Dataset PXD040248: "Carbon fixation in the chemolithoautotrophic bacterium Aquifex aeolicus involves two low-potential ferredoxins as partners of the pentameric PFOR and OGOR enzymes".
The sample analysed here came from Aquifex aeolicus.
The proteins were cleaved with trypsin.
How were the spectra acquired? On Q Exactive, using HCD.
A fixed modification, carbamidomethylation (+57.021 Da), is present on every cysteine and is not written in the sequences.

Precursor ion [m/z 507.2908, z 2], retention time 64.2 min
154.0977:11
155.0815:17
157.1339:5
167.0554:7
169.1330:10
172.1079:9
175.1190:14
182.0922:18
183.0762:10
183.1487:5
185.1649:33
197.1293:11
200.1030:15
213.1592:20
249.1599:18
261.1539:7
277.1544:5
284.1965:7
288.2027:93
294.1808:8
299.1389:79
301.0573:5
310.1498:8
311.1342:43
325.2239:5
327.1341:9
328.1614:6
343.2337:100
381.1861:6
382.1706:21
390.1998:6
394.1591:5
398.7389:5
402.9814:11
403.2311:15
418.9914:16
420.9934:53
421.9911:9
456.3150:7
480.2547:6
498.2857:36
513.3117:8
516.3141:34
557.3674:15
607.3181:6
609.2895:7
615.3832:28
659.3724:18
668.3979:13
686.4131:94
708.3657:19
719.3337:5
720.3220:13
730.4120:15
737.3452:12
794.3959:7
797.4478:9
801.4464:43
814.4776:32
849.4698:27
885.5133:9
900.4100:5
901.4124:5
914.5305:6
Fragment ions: 175.1190: y1+ | 288.2027: y2+ | 403.2311: y3+ | 516.3141: y4+ | 615.3832: y5+ | 686.4131: y6+ | 814.4776: y7+ | 885.5133: y8+ | 200.1030: b2+ | 328.1614: b3+ | 797.4478: y7-NH3+ | 398.7389: y7-H2O++ | 182.0922: b2-H2O+ | 183.0762: b2-NH3+ | 310.1498: b3-H2O+ | 311.1342: b3-NH3+ | 381.1861: b4-H2O+ | 382.1706: b4-NH3+ | 480.2547: b5-H2O+ | 708.3657: b7-H2O+ | 172.1079: a2+ | 498.2857: parent-H2O++ | 185.1649: internal-VL-CO | 213.1592: internal-VL | 284.1965: internal-AVL
Ranked matches: {"QAQAVLDLR": 0.99}
Mods: none
Formula: C43H76N14O14
Theoretical neutral mass: 1012.5665 Da
Error: +0.5 ppm
Matched intensity: 49%
Bond coverage: 8 of 8
Observed mass: 1012.567 Da
Probable co-eluting peptide: YYETIPVK (2+, m/z 506.77): 327.1341: b2+ | 343.2337: y3+ | 456.3150: y4+ | 557.3674: y5+ | 849.4698: y7+